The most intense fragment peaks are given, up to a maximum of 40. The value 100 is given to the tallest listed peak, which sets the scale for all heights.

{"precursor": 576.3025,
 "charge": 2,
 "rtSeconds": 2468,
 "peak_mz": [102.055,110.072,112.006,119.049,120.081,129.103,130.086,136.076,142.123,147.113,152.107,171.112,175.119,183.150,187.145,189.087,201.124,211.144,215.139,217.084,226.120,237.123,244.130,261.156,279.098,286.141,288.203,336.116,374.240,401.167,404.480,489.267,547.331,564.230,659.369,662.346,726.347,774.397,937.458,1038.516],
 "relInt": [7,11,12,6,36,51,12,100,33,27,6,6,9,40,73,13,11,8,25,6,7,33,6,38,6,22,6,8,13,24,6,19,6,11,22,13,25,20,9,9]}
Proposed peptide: ITYDGIDINK (confidence 99%)
Chemical formula: C51H82N12O18; Theoretical neutral mass: 1150.5870 Da; Mass error: +3.0 ppm; Backbone bonds with an ion: 8 of 9; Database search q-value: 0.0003; Protein match: ABC transporter ATP-binding protein/permease (TPE_1436, S6A3X4); Protein positions: 444-453; Stretches of unproven order: G5-I6
Peak annotations:
  147.113 y1 +K
  261.156 y2 +N
  374.240 y3 +I
  489.267 y4 +D
  659.369 y6 +GI
  774.397 y7 +D
  937.458 y8 +Y
  1038.516 y9 +T
  215.139 b2 +IT
  129.103 y1-H2O
  130.086 y1-NH3
  244.130 y2-NH3
  187.145 a2
  171.112 internal GI
  279.098 internal YD
  286.141 internal DGI
  401.167 internal DGID
  136.076 imm Y

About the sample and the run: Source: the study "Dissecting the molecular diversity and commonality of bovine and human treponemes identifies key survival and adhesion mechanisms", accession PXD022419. Experimental condition: organism: Treponema pedis; material: cell pellet. Proteolysis: trypsin. Tandem mass spectra were obtained on Q Exactive.